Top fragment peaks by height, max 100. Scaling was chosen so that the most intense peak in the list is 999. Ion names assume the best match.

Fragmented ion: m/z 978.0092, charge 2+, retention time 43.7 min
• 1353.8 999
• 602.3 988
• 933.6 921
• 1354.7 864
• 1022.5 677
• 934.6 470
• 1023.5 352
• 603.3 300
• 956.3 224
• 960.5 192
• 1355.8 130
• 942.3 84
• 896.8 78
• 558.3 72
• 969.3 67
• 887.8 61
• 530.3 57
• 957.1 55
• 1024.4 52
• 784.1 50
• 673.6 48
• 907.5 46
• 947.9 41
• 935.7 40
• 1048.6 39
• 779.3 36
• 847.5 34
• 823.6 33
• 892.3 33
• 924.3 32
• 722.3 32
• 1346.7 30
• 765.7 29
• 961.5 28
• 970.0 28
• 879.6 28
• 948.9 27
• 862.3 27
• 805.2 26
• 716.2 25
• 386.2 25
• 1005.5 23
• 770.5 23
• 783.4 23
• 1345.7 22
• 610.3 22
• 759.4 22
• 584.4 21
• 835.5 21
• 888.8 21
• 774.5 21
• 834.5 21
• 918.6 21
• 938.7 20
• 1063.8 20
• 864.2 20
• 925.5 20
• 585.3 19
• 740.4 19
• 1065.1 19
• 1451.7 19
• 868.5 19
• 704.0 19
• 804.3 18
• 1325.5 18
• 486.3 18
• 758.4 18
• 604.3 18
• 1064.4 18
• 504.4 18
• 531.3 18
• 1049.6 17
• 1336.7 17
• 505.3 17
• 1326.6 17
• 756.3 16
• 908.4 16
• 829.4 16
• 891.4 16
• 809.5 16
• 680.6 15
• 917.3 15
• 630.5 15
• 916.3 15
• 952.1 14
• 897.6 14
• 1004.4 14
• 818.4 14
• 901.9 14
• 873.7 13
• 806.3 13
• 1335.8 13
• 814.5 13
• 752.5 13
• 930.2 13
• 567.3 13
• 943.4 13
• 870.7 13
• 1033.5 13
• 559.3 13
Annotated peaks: y7 = 834.5; y8 +V = 933.6; y9 +D = 1048.6; y12 +PAH = 1353.8; b4 = 386.2; b6 +TD = 602.3; b8 +PA = 770.5; b9 +H = 907.5; b10 +D = 1022.5; b10-NH3 = 1005.5; b6 isotope = 603.3; b9 isotope = 908.4; y8 isotope = 934.6; b10 isotope = 1023.5; y9 isotope = 1049.6; y12 isotope = 1354.7
Best hit: TAGRTDPAHDVRVAVVQY
Certainty: very high
Formula: C84H135N27O27
Theoretical neutral mass: 1954.0021 Da
Precursor error: +0.9 ppm
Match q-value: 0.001
Taxon: Homo sapiens
Measured neutral mass: 1954.004 Da
Order not shown by the fragments: T1-R4, T5-D6, P7-A8, R12-Y18

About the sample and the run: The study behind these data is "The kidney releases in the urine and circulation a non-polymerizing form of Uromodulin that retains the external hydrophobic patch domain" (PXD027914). This one is from Homo sapiens. Digested with chymotrypsin. The data were collected using CID fragmentation. Fragments were measured at unit resolution, so match them within 0.5 m/z.